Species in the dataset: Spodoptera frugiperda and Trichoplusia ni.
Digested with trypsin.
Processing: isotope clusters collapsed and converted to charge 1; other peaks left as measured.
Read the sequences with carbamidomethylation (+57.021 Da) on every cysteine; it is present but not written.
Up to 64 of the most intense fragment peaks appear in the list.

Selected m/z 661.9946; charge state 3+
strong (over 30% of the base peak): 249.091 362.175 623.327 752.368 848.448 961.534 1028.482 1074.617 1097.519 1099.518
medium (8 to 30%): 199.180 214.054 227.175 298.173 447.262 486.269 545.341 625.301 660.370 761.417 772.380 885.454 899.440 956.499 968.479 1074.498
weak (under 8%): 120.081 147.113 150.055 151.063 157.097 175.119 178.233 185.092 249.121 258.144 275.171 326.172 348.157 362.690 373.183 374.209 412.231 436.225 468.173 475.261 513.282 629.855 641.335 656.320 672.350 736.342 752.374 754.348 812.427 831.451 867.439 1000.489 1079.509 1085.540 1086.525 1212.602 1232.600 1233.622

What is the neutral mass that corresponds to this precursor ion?
1982.962 Da, the result of (m/z minus 1.00728) times 3.

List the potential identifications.
RSELHEFEALMQTHQK
P(correct): 99%

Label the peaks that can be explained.
752.368 → b6
1099.518 → b9
1028.482 → b8
623.327 → b5
772.380 → y6
899.440 → b7
956.499 → y8
486.269 → b4
885.454 → y7
1085.540 → y9
1212.602 → b10
412.231 → y3
1232.600 → y10
1000.489 → a8
513.282 → y4
867.439 → y7-H2O
147.113 → y1
120.081 → Imm-F
258.144 → y2-NH3
641.335 → y5
275.171 → y2
373.183 → b3
656.320 → precursor-NH3^3+
348.157 → internal-FEA

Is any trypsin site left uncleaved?
Yes, 1; the enzyme did not cut after R1.

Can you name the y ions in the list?
y1, y2, y3, y4, y5, y6, y7, y8, y9 and y10.

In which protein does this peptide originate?
COP9 signalosome complex subunit 4 (SFRICE_000370, A0A2H1WH71, Spodoptera frugiperda), residues 292 to 307; number of other genes with the same peptide: 2.